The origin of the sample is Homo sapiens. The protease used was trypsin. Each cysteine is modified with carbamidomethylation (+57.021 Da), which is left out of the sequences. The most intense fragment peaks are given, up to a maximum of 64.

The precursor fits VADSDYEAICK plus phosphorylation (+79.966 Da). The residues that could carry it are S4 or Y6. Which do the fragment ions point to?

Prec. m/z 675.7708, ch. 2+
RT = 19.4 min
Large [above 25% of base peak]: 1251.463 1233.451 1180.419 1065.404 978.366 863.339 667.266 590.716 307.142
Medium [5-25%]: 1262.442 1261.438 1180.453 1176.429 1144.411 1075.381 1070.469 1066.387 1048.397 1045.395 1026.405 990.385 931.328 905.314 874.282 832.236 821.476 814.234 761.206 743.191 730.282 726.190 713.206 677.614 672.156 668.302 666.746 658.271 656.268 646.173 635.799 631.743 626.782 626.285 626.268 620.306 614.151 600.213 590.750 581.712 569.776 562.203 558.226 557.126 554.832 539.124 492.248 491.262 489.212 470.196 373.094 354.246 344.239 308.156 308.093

Y6 is the site: VADSDY(+79.97)EAICK. With the modification on Y6 there is a fit to y6 at 863.339 and y7 at 978.366; with it on S4 there is not.

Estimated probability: 99%
Fragment assignments: 307.14 y2; 491.26 y4; 620.31 y5; 863.34 y6; 978.37 y7; 1065.40 y8; 1180.42 y9; 590.72 y9(2+); 1251.46 y10; 581.71 y9-H2O(2+); 1233.45 y10-H2O; 470.20 b5-H2O; 713.21 b6-H2O; 626.78 precursor-H3PO4(2+); 667.27 precursor-NH3(2+)